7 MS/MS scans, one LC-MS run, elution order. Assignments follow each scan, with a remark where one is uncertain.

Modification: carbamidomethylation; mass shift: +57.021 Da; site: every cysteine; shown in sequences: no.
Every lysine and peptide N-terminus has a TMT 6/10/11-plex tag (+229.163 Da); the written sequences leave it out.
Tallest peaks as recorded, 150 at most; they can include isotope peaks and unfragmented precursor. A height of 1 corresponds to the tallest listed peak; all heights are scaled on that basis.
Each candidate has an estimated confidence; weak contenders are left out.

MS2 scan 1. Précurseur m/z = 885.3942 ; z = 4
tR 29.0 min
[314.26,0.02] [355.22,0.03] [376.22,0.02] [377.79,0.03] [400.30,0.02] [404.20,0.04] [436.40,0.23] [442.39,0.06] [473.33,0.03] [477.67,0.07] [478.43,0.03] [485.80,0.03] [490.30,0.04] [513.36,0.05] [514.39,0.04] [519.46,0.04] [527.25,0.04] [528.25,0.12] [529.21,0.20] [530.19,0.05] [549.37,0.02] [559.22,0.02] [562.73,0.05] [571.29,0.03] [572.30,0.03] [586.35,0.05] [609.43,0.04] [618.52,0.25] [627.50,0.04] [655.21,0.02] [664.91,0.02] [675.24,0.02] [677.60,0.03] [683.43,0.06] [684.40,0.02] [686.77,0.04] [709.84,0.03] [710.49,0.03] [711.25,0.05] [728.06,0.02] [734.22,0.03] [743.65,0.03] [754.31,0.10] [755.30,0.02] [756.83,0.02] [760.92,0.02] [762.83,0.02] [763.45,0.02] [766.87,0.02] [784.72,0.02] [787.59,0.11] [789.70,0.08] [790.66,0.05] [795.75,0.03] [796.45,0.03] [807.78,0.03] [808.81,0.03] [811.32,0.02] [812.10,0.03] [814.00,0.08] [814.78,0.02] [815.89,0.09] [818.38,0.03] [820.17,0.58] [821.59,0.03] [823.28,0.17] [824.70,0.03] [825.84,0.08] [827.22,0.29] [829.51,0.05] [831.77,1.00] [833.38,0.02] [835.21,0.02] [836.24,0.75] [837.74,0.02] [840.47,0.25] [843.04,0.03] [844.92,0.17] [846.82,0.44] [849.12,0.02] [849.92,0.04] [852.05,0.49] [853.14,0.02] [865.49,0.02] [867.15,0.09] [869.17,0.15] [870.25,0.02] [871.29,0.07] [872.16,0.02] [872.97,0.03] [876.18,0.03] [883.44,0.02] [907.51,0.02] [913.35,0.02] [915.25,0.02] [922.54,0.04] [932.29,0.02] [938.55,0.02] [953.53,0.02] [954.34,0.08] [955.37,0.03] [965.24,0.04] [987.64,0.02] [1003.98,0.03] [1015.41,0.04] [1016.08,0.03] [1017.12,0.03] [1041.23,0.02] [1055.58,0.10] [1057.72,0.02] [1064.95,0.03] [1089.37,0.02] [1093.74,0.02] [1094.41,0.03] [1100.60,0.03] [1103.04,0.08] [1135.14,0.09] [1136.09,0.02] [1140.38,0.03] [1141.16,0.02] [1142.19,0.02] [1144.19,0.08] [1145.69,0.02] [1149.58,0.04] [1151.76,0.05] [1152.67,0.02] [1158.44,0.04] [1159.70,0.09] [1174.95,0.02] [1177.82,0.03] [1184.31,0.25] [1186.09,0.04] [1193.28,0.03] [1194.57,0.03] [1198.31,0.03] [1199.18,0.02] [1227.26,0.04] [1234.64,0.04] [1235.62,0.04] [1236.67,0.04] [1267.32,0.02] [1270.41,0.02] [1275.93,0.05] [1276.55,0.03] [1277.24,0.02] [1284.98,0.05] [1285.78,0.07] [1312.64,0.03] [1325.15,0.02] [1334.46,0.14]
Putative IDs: {"VAEPGAEATS[+79.9663]STGEES[+79.9663]GSEHPPAVPM[+15.9949]HNK selected as M+1": "30%", "VAEPGAEATSS[+79.9663]TGEES[+79.9663]GSEHPPAVPM[+15.9949]HNK selected as M+1": "25%", "VAEPGAEATSST[+79.9663]GEES[+79.9663]GSEHPPAVPM[+15.9949]HNK selected as M+1": "10%", "VAEPGAEATS[+79.9663]STGEESGS[+79.9663]EHPPAVPM[+15.9949]HNK selected as M+1": "10%"}
The site of the modification is ambiguous.
Marked peaks (first sequence):
m/z 376.22: y1
m/z 400.30: b2
m/z 436.40: y5++
m/z 490.30: y2
m/z 528.25: b9++
m/z 529.21: b3
m/z 530.19: b3 isotope
m/z 618.52: y9++
m/z 683.43: b5
m/z 684.40: b5 isotope
m/z 754.31: b6
m/z 755.30: b6 isotope
m/z 789.70: b14-H2O++
m/z 823.28: y13++
m/z 954.34: b8
m/z 955.37: b8 isotope
m/z 1055.58: b9 or y17-H2O++
m/z 1103.04: b20-H3PO4++
m/z 1312.64: b12-H3PO4
m/z 1334.46: b24++

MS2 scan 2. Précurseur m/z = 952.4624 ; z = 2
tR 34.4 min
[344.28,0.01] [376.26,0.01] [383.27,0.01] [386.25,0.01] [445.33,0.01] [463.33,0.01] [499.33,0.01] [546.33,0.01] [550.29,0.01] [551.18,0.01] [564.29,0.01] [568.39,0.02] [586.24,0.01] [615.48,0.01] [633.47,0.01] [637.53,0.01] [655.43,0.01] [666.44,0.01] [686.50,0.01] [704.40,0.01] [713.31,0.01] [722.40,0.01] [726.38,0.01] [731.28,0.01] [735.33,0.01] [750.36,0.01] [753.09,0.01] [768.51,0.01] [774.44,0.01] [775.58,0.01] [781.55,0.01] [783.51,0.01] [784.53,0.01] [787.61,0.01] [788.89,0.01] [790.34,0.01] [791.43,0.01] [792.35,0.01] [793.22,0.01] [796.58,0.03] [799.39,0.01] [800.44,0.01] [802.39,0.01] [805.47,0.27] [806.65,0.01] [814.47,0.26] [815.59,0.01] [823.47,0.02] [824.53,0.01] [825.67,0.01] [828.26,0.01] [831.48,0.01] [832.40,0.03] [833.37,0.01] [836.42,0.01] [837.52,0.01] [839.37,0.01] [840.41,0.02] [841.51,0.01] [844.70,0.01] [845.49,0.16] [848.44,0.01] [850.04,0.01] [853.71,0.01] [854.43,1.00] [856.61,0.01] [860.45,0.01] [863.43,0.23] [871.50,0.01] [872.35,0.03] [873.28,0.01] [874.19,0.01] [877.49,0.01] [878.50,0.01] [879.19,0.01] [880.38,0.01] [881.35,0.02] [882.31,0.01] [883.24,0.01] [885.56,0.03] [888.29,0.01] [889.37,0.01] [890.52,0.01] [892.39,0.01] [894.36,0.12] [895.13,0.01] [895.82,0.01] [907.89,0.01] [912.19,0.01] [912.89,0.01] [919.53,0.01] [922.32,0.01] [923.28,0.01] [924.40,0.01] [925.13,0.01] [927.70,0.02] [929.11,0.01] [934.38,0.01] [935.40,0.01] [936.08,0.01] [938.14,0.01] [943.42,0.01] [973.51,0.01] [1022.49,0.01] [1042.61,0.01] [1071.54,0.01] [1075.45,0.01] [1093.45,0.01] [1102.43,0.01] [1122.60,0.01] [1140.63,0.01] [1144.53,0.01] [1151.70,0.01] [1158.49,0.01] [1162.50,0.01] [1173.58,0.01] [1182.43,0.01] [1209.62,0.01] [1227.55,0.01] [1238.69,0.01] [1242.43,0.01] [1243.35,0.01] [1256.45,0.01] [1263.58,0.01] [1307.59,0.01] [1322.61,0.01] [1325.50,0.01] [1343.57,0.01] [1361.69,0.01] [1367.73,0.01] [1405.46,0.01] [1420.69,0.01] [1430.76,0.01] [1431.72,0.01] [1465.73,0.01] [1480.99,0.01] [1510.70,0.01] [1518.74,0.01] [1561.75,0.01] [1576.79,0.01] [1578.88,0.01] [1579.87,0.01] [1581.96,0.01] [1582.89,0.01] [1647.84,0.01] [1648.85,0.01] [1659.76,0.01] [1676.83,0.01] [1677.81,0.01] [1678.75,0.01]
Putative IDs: {"RLS[+79.9663]S[+79.9663]LRASTS[+79.9663]K": "10%", "RLS[+79.9663]SLRAS[+79.9663]TS[+79.9663]K": "10%", "RLS[+79.9663]S[+79.9663]LRAS[+79.9663]TSK": "10%", "RLSS[+79.9663]LRAS[+79.9663]TS[+79.9663]K": "5%"}
The site of the modification is ambiguous.
Marked peaks (first sequence):
m/z 805.47: a4

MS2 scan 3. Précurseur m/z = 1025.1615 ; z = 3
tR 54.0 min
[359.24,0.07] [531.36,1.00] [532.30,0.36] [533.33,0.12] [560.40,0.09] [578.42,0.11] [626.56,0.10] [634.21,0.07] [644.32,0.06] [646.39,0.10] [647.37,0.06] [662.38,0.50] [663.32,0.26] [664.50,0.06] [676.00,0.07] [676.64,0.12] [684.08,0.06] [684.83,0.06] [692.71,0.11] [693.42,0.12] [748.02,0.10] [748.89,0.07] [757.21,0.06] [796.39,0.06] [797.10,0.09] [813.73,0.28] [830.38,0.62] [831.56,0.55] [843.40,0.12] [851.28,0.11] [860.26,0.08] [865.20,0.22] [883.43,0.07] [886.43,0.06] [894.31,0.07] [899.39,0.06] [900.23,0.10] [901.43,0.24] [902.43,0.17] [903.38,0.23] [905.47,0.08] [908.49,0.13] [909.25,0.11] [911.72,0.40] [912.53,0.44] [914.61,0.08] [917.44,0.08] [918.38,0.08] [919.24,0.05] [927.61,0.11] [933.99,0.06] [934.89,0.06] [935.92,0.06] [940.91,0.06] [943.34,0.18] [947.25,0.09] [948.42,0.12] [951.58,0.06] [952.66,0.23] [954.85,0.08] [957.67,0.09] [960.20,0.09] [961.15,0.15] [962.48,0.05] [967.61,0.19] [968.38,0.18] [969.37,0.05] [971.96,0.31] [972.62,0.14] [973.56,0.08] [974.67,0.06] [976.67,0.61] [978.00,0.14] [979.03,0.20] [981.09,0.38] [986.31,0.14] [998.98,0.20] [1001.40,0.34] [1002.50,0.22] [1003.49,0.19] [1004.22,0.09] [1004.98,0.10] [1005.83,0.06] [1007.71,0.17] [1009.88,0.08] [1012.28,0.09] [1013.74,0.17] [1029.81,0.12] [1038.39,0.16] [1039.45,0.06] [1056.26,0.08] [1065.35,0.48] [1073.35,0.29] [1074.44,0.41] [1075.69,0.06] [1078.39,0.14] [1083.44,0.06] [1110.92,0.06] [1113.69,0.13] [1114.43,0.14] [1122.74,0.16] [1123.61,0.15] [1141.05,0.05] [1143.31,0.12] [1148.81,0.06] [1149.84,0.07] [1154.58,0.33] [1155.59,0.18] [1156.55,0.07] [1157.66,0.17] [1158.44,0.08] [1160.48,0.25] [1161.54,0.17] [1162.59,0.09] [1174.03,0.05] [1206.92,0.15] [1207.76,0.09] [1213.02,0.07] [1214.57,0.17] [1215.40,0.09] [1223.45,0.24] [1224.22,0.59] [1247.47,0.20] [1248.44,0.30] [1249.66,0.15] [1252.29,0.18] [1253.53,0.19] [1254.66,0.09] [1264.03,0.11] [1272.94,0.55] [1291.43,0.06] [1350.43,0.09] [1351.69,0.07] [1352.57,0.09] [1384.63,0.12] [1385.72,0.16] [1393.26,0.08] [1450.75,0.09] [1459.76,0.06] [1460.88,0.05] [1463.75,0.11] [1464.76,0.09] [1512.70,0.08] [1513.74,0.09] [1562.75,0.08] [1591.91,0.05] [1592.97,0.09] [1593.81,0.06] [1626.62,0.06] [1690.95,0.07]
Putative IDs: {"ESSEPTGS[+79.9663]PAPVIQHSSATAPSN[+0.9840]GLSVR": "80%"}
Marked peaks:
m/z 359.24: b1
m/z 531.36: y5
m/z 532.30: y5 isotope
m/z 644.32: b4-H2O
m/z 646.39: y6
m/z 662.38: b4
m/z 663.32: b4 isotope
m/z 692.71: y14++
m/z 796.39: b14-H3PO4++
m/z 813.73: y16++
m/z 830.38: y8
m/z 860.26: b6
m/z 883.43: y9-H2O
m/z 899.39: b7-H2O
m/z 901.43: y9
m/z 902.43: y9 isotope
m/z 908.49: b16-H3PO4++
m/z 911.72: y18++
m/z 917.44: b7
m/z 947.25: y19++
m/z 957.67: b16++
m/z 1001.40: b17++
m/z 1073.35: y11 or b20-H3PO4++
m/z 1083.44: b9-H3PO4
m/z 1122.74: b20++
m/z 1154.58: b10-H3PO4
m/z 1155.59: b10-H3PO4 isotope
m/z 1160.48: y12
m/z 1161.54: y12 isotope
m/z 1206.92: y24++
m/z 1214.57: b22++
m/z 1247.47: y13
m/z 1351.69: b26-H3PO4++
m/z 1384.63: y14
m/z 1463.75: b13-H3PO4
m/z 1464.76: b13-H3PO4 isotope
m/z 1512.70: y15
m/z 1513.74: y15 isotope
m/z 1591.91: b14-H3PO4

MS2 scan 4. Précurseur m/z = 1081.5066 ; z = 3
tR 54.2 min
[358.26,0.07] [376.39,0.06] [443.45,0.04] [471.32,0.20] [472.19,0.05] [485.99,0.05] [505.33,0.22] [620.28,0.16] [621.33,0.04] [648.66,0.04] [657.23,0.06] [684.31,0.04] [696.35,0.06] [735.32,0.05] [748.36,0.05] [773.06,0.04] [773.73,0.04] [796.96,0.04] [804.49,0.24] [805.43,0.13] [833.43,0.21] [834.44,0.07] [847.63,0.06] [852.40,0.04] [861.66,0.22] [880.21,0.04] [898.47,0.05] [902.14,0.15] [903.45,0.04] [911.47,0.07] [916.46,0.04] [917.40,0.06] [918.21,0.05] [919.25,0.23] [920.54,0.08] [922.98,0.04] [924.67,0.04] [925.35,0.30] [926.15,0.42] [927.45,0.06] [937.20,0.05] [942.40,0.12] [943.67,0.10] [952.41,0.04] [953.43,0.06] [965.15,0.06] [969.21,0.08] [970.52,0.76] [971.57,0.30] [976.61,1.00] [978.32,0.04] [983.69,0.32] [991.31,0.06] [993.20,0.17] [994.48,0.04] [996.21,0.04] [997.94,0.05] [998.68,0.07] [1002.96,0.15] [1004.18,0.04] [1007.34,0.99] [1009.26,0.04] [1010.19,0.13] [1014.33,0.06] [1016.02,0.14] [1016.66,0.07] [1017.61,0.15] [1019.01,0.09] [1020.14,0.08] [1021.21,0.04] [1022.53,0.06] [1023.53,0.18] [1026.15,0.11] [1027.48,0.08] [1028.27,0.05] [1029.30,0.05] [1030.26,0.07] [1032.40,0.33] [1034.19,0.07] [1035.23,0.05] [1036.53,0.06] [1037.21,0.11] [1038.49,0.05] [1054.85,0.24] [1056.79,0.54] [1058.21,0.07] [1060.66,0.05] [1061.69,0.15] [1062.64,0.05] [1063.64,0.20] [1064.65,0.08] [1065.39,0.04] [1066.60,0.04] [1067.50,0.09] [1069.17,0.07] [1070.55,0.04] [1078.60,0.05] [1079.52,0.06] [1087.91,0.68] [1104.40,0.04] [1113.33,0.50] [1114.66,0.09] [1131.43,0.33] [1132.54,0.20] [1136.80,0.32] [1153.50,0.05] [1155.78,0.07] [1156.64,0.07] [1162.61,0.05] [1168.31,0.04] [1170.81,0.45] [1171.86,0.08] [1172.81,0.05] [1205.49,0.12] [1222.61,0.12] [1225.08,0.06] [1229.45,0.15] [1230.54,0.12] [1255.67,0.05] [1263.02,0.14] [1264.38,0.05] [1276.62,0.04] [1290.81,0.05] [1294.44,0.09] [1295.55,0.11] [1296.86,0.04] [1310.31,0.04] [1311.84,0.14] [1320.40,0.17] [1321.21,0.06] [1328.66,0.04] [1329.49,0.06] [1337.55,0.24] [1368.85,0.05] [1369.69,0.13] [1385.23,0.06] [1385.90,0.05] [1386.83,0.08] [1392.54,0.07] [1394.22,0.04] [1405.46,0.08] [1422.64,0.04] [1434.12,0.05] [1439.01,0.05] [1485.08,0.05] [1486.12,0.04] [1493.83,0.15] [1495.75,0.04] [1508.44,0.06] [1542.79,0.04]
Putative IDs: {"AGIPQHHPPMAQN[+0.9840]LQYPDDS[+79.9663]DDEK": "75%", "AGIPQHHPPMAQ[+0.9840]NLQYPDDS[+79.9663]DDEK": "15%"}
From protein: Nectin-1 (NECTIN1, Q15223)
Marked peaks (first sequence):
m/z 471.32: b3
m/z 472.19: b3 isotope
m/z 505.33: y2
m/z 620.28: y3
m/z 621.33: y3 isotope
m/z 696.35: b5
m/z 735.32: y4
m/z 833.43: b6
m/z 834.44: b6 isotope
m/z 926.15: b15++
m/z 970.52: b7
m/z 971.57: b7 isotope
m/z 1007.34: b16++
m/z 1067.50: b8
m/z 1113.33: b18++
m/z 1131.43: y8-H3PO4
m/z 1136.80: y17++
m/z 1170.81: b19++
m/z 1205.49: y18++ or b20-H3PO4++
m/z 1225.08: y19-H3PO4++
m/z 1229.45: y8
m/z 1230.54: y8 isotope
m/z 1263.02: b21-H3PO4++
m/z 1295.55: b10
m/z 1369.69: b22++
m/z 1385.23: b23-H3PO4++
m/z 1392.54: y9

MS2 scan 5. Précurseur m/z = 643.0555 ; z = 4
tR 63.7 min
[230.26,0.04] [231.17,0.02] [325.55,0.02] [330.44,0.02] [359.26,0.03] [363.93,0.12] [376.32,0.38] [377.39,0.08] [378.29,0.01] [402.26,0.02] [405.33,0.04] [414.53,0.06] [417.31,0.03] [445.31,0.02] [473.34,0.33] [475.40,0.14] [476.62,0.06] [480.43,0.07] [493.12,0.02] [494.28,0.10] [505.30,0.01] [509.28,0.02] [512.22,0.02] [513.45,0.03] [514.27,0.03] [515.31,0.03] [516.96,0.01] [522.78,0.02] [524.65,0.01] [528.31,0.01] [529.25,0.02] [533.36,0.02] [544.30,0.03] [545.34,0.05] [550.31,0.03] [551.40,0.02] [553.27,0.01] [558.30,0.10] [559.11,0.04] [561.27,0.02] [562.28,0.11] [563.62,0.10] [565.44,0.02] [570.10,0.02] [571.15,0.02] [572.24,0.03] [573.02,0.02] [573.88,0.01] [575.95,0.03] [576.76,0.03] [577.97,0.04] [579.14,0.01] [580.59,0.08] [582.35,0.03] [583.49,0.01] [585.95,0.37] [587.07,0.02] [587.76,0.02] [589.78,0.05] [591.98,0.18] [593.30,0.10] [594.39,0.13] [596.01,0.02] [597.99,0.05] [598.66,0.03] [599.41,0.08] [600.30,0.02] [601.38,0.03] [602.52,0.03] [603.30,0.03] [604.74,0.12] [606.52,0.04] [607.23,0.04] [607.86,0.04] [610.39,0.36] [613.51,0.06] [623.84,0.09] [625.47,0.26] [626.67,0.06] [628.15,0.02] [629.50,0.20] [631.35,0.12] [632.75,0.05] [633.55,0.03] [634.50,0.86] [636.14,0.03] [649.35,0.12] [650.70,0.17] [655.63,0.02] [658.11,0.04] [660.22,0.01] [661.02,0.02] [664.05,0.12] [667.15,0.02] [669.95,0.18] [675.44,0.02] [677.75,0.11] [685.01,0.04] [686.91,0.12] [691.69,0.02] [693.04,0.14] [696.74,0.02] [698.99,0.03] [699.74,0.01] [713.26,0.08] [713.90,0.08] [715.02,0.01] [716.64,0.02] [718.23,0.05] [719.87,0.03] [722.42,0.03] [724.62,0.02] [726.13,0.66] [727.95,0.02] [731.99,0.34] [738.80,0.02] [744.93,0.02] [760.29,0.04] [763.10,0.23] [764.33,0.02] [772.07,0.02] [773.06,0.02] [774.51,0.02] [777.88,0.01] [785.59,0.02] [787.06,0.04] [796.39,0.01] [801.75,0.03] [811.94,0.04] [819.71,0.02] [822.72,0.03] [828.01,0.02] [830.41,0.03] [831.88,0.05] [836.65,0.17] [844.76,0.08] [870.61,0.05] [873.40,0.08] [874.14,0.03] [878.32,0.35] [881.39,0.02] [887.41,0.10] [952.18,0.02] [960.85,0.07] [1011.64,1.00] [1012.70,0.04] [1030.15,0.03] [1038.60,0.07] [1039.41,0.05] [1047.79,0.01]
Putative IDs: {"AGDRNS[+79.9663]EDDGVVM[+15.9949]TFSSVK selected as M+1": "85%", "AGDRNSEDDGVVM[+15.9949]T[+79.9663]FSSVK selected as M+1": "10%"}
The site of the modification is ambiguous.
Monoisotopic mass: 2567.1980 Da | Backbone bonds with an ion: 10 of 18 | From protein: Protein AATF (AATF, Q9NY61)
Marked peaks (first sequence):
m/z 376.32: y1
m/z 377.39: y1 isotope
m/z 473.34: b3
m/z 475.40: y2
m/z 562.28: y3
m/z 629.50: b4
m/z 631.35: y4-H2O
m/z 649.35: y4
m/z 650.70: y10++
m/z 664.05: b10++
m/z 763.10: b12++
m/z 836.65: b13++

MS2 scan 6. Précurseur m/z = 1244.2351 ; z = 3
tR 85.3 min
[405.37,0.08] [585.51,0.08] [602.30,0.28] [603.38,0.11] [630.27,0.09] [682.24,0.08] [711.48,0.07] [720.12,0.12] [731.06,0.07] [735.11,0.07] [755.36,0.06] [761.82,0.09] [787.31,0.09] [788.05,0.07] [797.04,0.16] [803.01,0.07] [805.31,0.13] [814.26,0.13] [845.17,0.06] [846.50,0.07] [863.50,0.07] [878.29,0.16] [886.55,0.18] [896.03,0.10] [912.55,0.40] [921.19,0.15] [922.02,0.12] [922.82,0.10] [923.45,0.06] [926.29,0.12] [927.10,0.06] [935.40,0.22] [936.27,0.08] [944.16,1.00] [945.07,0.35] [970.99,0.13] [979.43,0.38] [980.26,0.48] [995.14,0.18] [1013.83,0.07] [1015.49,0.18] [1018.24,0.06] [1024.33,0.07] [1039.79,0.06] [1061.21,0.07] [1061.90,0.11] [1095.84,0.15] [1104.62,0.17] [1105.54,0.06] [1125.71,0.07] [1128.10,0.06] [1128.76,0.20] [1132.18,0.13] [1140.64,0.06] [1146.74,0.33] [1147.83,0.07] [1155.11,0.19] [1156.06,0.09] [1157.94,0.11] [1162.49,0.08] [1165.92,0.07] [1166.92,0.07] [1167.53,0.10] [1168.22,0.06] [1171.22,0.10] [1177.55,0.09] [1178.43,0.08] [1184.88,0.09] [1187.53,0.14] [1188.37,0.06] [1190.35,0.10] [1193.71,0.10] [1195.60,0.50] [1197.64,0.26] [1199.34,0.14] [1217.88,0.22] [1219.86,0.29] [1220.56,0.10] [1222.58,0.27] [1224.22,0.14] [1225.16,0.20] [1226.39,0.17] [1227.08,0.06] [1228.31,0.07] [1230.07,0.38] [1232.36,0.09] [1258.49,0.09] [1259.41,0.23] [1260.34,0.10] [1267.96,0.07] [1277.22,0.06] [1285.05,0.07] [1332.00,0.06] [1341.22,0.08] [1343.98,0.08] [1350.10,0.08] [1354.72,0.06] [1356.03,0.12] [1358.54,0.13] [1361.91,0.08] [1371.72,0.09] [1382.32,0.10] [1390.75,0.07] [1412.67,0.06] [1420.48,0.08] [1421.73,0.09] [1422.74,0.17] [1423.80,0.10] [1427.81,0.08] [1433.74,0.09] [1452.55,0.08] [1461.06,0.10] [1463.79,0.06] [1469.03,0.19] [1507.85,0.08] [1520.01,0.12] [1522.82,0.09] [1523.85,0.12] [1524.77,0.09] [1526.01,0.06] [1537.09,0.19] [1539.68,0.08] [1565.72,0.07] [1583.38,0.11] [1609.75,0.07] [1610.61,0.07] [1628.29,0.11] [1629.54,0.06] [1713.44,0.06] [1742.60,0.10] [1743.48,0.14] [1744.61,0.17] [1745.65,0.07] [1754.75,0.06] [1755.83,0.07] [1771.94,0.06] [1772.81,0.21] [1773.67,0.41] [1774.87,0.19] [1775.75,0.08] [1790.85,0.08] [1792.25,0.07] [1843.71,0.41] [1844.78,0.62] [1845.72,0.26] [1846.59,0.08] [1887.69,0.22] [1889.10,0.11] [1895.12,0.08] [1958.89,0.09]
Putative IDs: {"SSYDLGYTAAYTSYAPYGTSSS[+79.9663]PANN[+0.9840]EPEK": "40%", "SSYDLGYTAAYTSYAPYGTSSS[+79.9663]PAN[+0.9840]NEPEK": "30%", "SSYDLGYTAAYTSYAPYGTSSS[+79.9663]PANNEPEK selected as M+1": "10%"}
A deamidated peptide is hard to tell from a heavier isotope of the unmodified one.
Marked peaks (first sequence):
m/z 602.30: y3
m/z 603.38: y3 isotope
m/z 682.24: b4
m/z 814.26: y13++
m/z 846.50: y5
m/z 944.16: y15++
m/z 970.99: b16++ or y16-H2O++
m/z 980.26: y16++
m/z 1015.49: b7
m/z 1061.90: y17++
m/z 1187.53: b9
m/z 1188.37: b9 isotope
m/z 1197.64: y9-H3PO4
m/z 1258.49: b10
m/z 1358.54: y23++
m/z 1371.72: y11-H3PO4
m/z 1421.73: b11
m/z 1452.55: y11-NH3
m/z 1469.03: y25++
m/z 1522.82: b12
m/z 1609.75: b13
m/z 1754.75: b14-H2O
m/z 1755.83: b14-H2O isotope
m/z 1772.81: b14
m/z 1773.67: y14-NH3
m/z 1774.87: y14-NH3 isotope
m/z 1790.85: y14
m/z 1843.71: b15
m/z 1887.69: y15
m/z 1958.89: y16

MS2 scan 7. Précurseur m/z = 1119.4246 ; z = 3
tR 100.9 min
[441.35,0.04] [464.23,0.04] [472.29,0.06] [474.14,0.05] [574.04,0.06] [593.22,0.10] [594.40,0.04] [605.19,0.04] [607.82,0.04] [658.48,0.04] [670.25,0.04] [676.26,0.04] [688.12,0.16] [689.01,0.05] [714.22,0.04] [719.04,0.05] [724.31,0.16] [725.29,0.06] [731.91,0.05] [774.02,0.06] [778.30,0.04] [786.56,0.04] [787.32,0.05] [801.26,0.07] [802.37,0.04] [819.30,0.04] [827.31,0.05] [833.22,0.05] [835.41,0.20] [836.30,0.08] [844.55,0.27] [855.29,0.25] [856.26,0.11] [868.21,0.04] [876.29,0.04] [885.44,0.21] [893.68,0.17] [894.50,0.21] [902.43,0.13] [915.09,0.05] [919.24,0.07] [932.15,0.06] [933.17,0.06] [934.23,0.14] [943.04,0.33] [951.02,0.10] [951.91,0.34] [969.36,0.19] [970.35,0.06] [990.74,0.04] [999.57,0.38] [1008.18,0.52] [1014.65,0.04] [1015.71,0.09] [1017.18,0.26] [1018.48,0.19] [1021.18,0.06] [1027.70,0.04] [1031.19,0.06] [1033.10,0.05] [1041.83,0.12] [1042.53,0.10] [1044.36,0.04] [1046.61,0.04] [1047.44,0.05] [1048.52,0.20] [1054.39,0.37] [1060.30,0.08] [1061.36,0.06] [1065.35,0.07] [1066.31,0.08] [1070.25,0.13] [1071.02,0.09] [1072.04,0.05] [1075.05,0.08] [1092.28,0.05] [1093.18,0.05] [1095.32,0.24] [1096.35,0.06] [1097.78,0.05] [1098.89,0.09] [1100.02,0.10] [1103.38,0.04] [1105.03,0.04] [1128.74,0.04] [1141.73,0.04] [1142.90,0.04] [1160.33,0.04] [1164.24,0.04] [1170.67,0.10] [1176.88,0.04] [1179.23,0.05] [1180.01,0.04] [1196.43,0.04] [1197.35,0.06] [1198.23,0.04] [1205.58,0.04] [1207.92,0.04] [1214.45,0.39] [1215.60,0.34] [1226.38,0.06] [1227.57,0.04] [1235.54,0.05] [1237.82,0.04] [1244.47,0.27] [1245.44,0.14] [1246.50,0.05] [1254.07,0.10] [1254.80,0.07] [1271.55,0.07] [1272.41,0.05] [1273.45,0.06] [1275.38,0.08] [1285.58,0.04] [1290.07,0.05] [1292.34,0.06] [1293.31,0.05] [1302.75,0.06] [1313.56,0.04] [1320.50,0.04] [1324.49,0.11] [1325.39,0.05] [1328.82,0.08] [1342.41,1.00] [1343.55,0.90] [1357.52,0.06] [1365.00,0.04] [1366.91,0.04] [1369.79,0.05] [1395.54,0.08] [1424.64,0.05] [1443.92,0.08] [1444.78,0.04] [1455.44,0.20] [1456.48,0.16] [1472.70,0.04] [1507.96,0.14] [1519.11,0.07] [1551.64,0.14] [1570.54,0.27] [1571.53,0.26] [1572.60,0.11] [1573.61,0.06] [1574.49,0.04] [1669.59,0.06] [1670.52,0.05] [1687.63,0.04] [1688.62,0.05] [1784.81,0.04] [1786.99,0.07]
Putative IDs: {"FSEMMNNMGGDEDVDLPEVDGADDDS[+79.9663]QD": "99%"}
Monoisotopic mass: 3355.2567 Da | Backbone bonds with an ion: 13 of 27 | From protein: Prostaglandin E synthase 3 (PTGES3, Q15185)
Marked peaks:
m/z 464.23: b2
m/z 593.22: b3
m/z 594.40: b3 isotope
m/z 724.31: b4
m/z 725.29: b4 isotope
m/z 774.02: y6
m/z 855.29: b5
m/z 856.26: b5 isotope
m/z 893.68: b14++
m/z 919.24: y9-H3PO4
m/z 969.36: b6
m/z 970.35: b6 isotope
m/z 1008.18: b16++
m/z 1017.18: y9
m/z 1066.31: b7-NH3
m/z 1170.67: b19++
m/z 1196.43: b8-H2O
m/z 1214.45: b8
m/z 1215.60: b8 isotope
m/z 1244.47: y12-H3PO4
m/z 1271.55: b9
m/z 1272.41: b9 isotope
m/z 1342.41: y12
m/z 1343.55: y12 isotope
m/z 1357.52: y13-H3PO4
m/z 1455.44: y13
m/z 1456.48: y13 isotope
m/z 1570.54: y14
m/z 1687.63: b13
m/z 1688.62: b13 isotope

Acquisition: Sample source (organism): Homo sapiens. Conditions of this sample: strain: HEK293T; material: cells; extract: phosphopeptide enrichment (Fe-NTA); fraction: 5. Peptides were generated by digestion with trypsin. Setup: Orbitrap Fusion Lumos, CID. Fragment masses are of low resolution, good to about 0.5 m/z.